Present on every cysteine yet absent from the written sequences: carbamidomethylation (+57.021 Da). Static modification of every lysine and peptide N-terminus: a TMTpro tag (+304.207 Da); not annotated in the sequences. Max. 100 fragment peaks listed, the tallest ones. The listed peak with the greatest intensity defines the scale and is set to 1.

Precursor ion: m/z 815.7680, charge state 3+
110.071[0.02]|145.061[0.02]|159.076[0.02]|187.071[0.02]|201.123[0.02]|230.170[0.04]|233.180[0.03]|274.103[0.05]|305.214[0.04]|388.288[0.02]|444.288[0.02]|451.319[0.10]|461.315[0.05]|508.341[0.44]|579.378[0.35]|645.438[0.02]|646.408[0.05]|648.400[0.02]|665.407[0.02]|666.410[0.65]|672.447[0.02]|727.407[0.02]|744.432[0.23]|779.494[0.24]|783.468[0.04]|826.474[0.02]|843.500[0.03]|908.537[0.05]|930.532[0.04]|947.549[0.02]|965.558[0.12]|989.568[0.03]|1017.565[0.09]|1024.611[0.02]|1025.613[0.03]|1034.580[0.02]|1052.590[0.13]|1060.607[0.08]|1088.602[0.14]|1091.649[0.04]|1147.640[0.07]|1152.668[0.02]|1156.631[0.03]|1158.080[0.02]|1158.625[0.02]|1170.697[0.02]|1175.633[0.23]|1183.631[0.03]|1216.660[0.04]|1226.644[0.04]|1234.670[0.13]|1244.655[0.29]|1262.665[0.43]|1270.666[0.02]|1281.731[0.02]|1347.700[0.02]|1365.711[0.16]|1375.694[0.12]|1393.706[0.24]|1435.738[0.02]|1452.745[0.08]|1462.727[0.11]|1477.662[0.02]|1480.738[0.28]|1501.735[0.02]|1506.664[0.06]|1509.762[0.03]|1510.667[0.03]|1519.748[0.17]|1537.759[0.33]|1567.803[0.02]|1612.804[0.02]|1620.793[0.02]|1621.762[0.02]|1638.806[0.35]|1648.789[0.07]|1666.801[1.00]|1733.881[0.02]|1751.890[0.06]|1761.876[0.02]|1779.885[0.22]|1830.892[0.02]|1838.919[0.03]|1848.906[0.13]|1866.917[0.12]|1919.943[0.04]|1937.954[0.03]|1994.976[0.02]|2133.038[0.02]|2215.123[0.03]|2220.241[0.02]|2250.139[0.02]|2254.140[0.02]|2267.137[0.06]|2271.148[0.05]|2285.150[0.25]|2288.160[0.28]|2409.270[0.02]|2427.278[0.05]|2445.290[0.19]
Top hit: RPADVSSASSMSGELSAGK
Est. probability: 99%
Mods: only the fixed ones
Theoretical neutral mass: 2444.2826 Da
Error: -0.2 ppm
Explained intensity: 83%
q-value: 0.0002
Measured neutral mass: 2444.282 Da
Marked peaks: internal SG 145.06 | internal SA 159.08 | internal AD 187.07 | internal LS 201.12 | internal SGE 274.10 | whole tag 305.21 | y_1+ 451.32 | b_1+ 461.32 | y_2+ 508.34 | y_3+ 579.38 | y_4-H2O+ 648.40 | y_4+ 666.41 | b_4-NH3+ 727.41 | b_4+ 744.43 | y_5+ 779.49 | b_5-NH3+ 826.47 | b_5+ 843.50 | y_6+ 908.54 | b_6+ 930.53 | y_7-H2O+ 947.55 | y_7+ 965.56 | a_7+ 989.57 | b_7+ 1017.57 | y_8-H2O+ 1034.58 | y_8+ 1052.59 | a_8+ 1060.61 | b_8+ 1088.60 | a_9+ 1147.64 | b_9+ 1175.63 | y_9+ 1183.63 | a_10+ 1234.67 | b_10-H2O+ 1244.66 | b_10+ 1262.67 | y_10+ 1270.67 | a_11+ 1365.71 | b_11-H2O+ 1375.69 | b_11+ 1393.71 | a_12+ 1452.75 | b_12-H2O+ 1462.73 | b_12+ 1480.74 | a_13+ 1509.76 | b_13-H2O+ 1519.75 | b_13+ 1537.76 | a_14+ 1638.81 | b_14-H2O+ 1648.79 | b_14+ 1666.80 | a_15+ 1751.89 | b_15-H2O+ 1761.88 | b_15+ 1779.89 | a_16+ 1838.92 | b_16-H2O+ 1848.91 | b_16+ 1866.92 | b_17-H2O+ 1919.94 | b_17+ 1937.95 | b_18+ 1994.98 | parent+ 2445.29

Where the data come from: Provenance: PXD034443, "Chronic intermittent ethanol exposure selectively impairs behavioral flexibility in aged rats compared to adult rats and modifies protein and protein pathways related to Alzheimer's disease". The sample material stems from Rattus norvegicus. Recorded for this sample: material: hippocampus; time: aged (70 weeks old at start); tmt mix: ethanol gavage and water gavage rats; fraction: 24. Proteins were proteolysed with trypsin. What were the spectra measured on? Q Exactive HF.